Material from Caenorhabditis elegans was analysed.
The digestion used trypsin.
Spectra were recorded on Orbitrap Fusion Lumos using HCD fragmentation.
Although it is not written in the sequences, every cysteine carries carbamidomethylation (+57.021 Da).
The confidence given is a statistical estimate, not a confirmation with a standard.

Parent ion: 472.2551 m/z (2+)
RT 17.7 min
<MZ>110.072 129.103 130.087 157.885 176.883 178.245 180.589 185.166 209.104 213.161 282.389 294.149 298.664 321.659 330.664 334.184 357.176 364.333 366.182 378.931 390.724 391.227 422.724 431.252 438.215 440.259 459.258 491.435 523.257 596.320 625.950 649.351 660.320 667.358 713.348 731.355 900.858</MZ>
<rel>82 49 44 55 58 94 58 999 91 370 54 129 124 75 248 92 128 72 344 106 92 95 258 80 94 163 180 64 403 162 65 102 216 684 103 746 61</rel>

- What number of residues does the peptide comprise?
  Residue count: 8.

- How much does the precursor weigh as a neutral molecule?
  942.496 Da = 2 × (m/z − 1.00728).

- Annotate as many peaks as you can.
  294.15,y_2
523.26,y_4
660.32,y_5
330.66,y_5^2+
731.36,y_6
366.18,y_6^2+
422.72,y_7^2+
213.16,b_2
129.10,y_1-H2O
130.09,y_1-NH3
459.26,y_4-CH4SO
596.32,y_5-CH4SO
298.66,y_5-CH4SO^2+
321.66,y_5-H2O^2+
667.36,y_6-CH4SO
713.35,y_6-H2O
334.18,y_6-CH4SO^2+
357.18,y_6-H2O^2+
390.72,y_7-CH4SO^2+
185.17,a_2
440.26,parent-CH4SO^2+
209.10,internal AH
438.22,internal AHTQ
110.07,immonium H

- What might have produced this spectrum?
  1) VIAHTQM[+15.9949]K: 0.99

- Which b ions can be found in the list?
  b2.

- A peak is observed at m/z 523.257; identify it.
  Identity of m/z 523.257: y_4 - the last 4 residues (TQMK), charge 1+.

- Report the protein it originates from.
  Large ribosomal subunit protein uL3 (rpl-3, P50880), residues 162 to 169.